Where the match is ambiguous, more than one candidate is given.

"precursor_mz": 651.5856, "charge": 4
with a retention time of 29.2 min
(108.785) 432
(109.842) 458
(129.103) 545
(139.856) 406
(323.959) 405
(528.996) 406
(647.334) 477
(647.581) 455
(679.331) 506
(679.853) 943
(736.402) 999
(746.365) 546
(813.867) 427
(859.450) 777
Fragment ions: 746.37 is y7, 859.45 is y8, 679.85 is y12 2+, 736.40 is y13 2+, 129.10 is y1-H2O, 679.33 is b11-NH3 2+, 647.33 is precursor-NH3 4+, 647.58 is precursor-NH3 4+ 13C
Putative IDs:
1) QYRVQQDDVIEIEKLNLEDGAK - 60%
Observed mass: 2602.313 Da

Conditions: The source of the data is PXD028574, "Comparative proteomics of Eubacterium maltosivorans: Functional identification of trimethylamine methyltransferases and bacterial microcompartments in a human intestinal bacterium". Taxonomy: Eubacterium maltosivorans. Conditions of this sample: material: cells; medium: basal medium with 2.5 g/L peptone and 2.5 g/L yeast extract; treatment: betaine; dose: 20 mM; time: late exponential phase. Digested with trypsin. Fragmentation was carried out by HCD, with Orbitrap Exploris 480 as the instrument.